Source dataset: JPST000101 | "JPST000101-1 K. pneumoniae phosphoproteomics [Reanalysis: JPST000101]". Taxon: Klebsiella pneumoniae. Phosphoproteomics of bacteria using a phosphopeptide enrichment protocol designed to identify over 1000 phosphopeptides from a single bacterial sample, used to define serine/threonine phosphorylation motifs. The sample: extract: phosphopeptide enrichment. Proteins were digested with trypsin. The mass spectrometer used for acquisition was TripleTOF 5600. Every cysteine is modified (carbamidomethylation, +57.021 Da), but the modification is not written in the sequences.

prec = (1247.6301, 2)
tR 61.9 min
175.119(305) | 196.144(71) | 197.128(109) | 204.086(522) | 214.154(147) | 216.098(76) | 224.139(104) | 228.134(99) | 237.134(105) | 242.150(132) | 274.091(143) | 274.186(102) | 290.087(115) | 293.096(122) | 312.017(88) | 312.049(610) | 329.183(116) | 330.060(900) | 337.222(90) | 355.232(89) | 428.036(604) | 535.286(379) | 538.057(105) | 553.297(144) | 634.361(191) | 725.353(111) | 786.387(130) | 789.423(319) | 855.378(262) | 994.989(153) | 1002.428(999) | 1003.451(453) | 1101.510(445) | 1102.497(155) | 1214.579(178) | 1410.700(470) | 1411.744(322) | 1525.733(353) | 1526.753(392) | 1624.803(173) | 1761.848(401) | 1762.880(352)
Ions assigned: 214.15 [a2]; 224.14 [b2-H2O]; 242.15 [b2]; 329.18 [internal INT]; 337.22 [b3-H2O]; 355.23 [b3]; 553.30 [b5-NH3]; 789.42 [b7-NH3]; 1002.43 [y8]; 1101.51 [y9]; 1214.58 [y10]; 1410.70 [y12-CH4SO]; 1525.73 [y13-CH4SO]; 1624.80 [y14-CH4SO]; 1761.85 [y15-CH4SO]
Sequence: QLINTVHVDM[Oxidation]LIVPLRDEEDE
Estimated probability: 0.90
PTMs: oxidation on M10
Molecular formula: C107H176N28O38S
Calculated mass: 2493.2421 Da
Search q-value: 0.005
Protein's organism: Klebsiella pneumoniae
Order not shown by the fragments: Q1-L2, N4-L11, P14-E21